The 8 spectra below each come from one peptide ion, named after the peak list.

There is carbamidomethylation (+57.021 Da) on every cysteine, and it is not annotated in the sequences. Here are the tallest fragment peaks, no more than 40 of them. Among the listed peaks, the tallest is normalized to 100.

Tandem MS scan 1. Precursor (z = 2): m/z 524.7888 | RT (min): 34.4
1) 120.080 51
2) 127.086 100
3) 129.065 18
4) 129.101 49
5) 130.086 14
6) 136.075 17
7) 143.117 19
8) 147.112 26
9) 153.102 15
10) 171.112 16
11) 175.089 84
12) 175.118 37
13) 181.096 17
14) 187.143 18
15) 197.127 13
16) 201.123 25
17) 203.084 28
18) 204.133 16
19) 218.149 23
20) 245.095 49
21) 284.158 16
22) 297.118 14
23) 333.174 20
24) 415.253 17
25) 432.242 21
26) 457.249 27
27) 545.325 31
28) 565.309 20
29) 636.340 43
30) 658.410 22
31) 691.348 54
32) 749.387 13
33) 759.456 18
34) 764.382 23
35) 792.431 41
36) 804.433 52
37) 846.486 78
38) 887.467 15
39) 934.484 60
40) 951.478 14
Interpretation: AMSTILVDAK, secure
Mods: none
Intensity explained: 37%
Protein match: Tubulin-specific chaperone D (tbcd-1, Q19493)
Assignments: y1 +K (147.11), y2 +A (218.15), y3 +D (333.17), y4 +V (432.24), y5 +L (545.33), y6 +I (658.41), y7 +T (759.46), y8 +S (846.49), b2 +AM (203.08), y1-18 (129.10), y1-17 (130.09), y2-17 (201.12), a2 (175.09), internal STIL (415.25)

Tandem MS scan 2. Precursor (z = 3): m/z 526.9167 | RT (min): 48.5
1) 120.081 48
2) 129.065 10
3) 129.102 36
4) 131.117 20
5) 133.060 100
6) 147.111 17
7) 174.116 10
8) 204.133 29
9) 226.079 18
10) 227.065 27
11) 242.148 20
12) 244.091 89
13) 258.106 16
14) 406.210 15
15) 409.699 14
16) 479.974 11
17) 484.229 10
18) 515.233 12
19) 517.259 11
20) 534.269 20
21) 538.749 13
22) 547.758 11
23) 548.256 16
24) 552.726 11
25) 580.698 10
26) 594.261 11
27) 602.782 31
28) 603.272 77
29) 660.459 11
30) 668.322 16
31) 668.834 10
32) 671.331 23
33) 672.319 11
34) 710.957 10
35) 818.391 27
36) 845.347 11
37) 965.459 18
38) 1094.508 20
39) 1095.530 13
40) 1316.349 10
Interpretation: DQIQEFFHQAMGK, secure
Mods: none
Intensity explained: 67%
Protein match: Kinetochore-associated protein rod-1 (rod-1, Q20849)
Assignments: y1 +K (147.11), y2 +G (204.13), y4 +AM (406.21), y5 +Q (534.27), y6 +H (671.33), y7 +F (818.39), y7(2+) (409.70), y8 +F (965.46), y9 +E (1094.51), y9(2+) (547.76), y11(2+) +IQ (668.32), b2 +DQ (244.09), y1-18 (129.10), y9-18(2+) (538.75), y10-18(2+) (602.78), y10-17(2+) (603.27), b2-18 (226.08), b2-17 (227.07), internal QI (242.15), internal QE (258.11), internal FHQA (484.23), immonium F (120.08)

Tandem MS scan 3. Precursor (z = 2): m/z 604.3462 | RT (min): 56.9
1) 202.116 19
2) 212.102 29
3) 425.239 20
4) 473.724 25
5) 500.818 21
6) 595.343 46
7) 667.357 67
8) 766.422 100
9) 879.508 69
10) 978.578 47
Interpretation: QTVIVMFLTR, probable
Mods: none
Intensity explained: 90%
Protein match: Ubiquitin carboxyl-terminal hydrolase (usp-4, V6CJY2)
Assignments: y5 (667.36), y6 +V (766.42), y7 +I (879.51), y8 +V (978.58), b2-18 (212.10), b4-17 (425.24), a2 (202.12), p-18(2+) (595.34)

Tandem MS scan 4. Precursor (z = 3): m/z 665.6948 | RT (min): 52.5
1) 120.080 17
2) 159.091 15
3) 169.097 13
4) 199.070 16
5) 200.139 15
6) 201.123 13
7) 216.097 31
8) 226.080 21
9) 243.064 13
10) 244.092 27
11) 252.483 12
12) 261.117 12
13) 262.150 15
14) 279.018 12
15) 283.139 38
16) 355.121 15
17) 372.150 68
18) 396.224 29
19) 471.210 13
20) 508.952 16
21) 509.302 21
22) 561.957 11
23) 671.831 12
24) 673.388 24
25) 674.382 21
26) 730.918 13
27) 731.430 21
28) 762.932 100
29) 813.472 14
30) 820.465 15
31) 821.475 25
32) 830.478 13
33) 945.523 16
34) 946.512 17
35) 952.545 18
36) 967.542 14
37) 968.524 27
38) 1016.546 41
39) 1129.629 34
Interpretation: NEQVPANLIADAVM(ox)LRPK, probable
Mods: oxidation on M14
Intensity explained: 55%
Protein match: SWI/SNF chromatin remodeling complex core catalytic subunit swsn-4 (swsn-4, G5EF53)
Assignments: y7 (830.48), y8 +D (945.52), y9 +A (1016.55), y10 +I (1129.63), y14(2+) (762.93), b2 +NE (244.09), b3 +Q (372.15), y7-17 (813.47), b2-18 (226.08), b3-17 (355.12), a2 (216.10), internal PA (169.10), internal PAN (283.14), internal QVPA (396.22), internal PANLI (509.30)

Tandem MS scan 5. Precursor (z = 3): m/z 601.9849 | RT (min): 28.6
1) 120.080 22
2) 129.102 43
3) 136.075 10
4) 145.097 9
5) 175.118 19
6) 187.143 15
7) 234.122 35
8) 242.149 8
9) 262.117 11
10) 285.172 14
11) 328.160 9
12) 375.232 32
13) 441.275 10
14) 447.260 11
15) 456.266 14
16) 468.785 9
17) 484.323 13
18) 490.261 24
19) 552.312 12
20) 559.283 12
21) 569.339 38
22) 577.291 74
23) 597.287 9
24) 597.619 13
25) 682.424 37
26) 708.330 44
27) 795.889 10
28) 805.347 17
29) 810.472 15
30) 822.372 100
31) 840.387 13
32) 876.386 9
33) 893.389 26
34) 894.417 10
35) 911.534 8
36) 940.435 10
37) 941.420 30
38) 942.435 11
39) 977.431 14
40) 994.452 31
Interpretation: KLAQQLQTANMSDSIR, secure
Mods: none
Intensity explained: 65%
Protein match: Cullin-associated NEDD8-dissociated protein 1 (cand-1, G5ED41)
Assignments: y1 +R (175.12), y3 +SI (375.23), y4 +D (490.26), y5 +S (577.29), y6 +M (708.33), y7 +N (822.37), y9 +TA (994.45), b4 (441.28), b5 +Q (569.34), b5(2+) (285.17), b6 +L (682.42), b7 +Q (810.47), b8 +T (911.53), b8(2+) (456.27), y5-18 (559.28), y7-17 (805.35), y8-17 (876.39), y9-17 (977.43), b5-17 (552.31), b8-18(2+) (447.26), internal QL (242.15), internal AQQ (328.16)

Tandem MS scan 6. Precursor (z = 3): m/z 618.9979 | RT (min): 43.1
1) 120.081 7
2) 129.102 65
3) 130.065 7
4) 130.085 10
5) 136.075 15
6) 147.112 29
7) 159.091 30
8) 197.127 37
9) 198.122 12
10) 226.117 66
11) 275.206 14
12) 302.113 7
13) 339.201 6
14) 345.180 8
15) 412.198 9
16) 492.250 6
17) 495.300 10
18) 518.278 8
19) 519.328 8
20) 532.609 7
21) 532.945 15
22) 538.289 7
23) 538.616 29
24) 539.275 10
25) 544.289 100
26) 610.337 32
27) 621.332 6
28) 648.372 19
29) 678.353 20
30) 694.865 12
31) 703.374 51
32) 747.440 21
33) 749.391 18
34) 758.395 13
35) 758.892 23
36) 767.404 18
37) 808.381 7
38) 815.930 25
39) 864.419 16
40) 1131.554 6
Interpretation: (pyro)-QLPQWTENKVEMIKK, secure
Mods: cyclisation to pyroglutamate on the N-terminus
Intensity explained: 74%
Protein match: Vitellogenin-6 (vit-6, P18948)
Assignments: y1 +K (147.11), y2 +K (275.21), y4 +MI (519.33), y5 +E (648.37), y6 +V (747.44), y10(2+) (610.34), y11(2+) +W (703.37), y12(2+) +Q (767.40), y13(2+) +P (815.93), y13(3+) (544.29), y1-18 (129.10), y1-17 (130.09), y11-17(2+) (694.87), y12-18(2+) (758.40), y12-17(2+) (758.89), a2 (197.13), internal PQ-28 (198.12), internal PQ (226.12), internal LPQ (339.20), internal PQW (412.20), immonium W (159.09)

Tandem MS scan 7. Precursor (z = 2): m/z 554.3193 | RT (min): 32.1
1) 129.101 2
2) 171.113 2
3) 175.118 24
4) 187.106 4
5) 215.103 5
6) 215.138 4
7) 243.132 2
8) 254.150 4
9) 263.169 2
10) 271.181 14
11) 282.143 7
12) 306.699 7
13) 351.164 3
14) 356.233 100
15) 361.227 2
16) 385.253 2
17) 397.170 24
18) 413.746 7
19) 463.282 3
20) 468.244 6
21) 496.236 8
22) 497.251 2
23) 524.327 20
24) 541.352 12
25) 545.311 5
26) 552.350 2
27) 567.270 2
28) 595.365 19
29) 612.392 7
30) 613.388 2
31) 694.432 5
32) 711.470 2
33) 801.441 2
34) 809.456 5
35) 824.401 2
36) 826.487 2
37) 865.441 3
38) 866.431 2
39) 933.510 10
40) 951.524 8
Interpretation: (pyro)-QAVDVAPLRR, secure
Mods: cyclisation to pyroglutamate on the N-terminus
Intensity explained: 85%
Protein match: Small ribosomal subunit protein uS7 (rps-5, P49041)
Assignments: y1 +R (175.12), y4 +PLR (541.35), y5 +A (612.39), y5(2+) (306.70), y6(2+) +V (356.23), y7 +D (826.49), y7(2+) (413.75), y8(2+) +V (463.28), b3 +(pyro)-QAV (282.14), b4 +D (397.17), b5 +V (496.24), b6 +A (567.27), b9 +PLR (933.51), y4-17 (524.33), y5-17 (595.37), y6-17 (694.43), y7-17 (809.46), a3 (254.15), a5 (468.24), p-18(2+) (545.31), internal AV (171.11), internal VD-28 (187.11), internal VD (215.10)

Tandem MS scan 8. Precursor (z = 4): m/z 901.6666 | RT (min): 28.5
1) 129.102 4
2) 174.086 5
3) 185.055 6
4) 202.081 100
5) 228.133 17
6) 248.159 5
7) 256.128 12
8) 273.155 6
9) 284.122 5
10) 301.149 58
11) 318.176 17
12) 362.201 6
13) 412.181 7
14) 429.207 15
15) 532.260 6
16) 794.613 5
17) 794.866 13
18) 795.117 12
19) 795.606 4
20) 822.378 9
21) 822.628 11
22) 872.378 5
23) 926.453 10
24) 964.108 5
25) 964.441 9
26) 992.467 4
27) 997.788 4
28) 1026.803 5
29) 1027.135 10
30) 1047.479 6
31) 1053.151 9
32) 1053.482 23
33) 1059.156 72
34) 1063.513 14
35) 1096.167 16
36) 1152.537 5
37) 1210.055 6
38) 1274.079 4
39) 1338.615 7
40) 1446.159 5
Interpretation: SNVQPSTSQQQDSAYTKEEMTTVHNTYSVNTK, probable
Mods: none
Intensity explained: 71%
Protein match: Guanyl-specific ribonuclease pgl-1 (pgl-1, Q9TZQ3)
Assignments: y2 +TK (248.16), y3 +N (362.20), y8 (926.45), y9 +H (1063.51), y9(2+) (532.26), y20(2+) (1152.54), y21(2+) +D (1210.06), y22(2+) +Q (1274.08), y25(3+) +SQQ (964.11), y26(3+) +T (997.79), y27(3+) +S (1026.80), y28(3+) +P (1059.16), b2 +SN (202.08), b3 +V (301.15), b4 +Q (429.21), y1-18 (129.10), b2-17 (185.06), b3-17 (284.12), b4-17 (412.18), a2 (174.09), a3 (273.16), internal VQ (228.13), y25(3+) iso1 (964.44), y27(3+) iso1 (1027.14)

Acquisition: Sample organism: Caenorhabditis elegans. Conditions of this sample: material: embryos; treatment: heat stress (26 °C); extract: GFP-Trap immunoprecipitation. Cleavage enzyme: trypsin. The measurements used Orbitrap Exploris 480 as the mass spectrometer and HCD for fragmentation.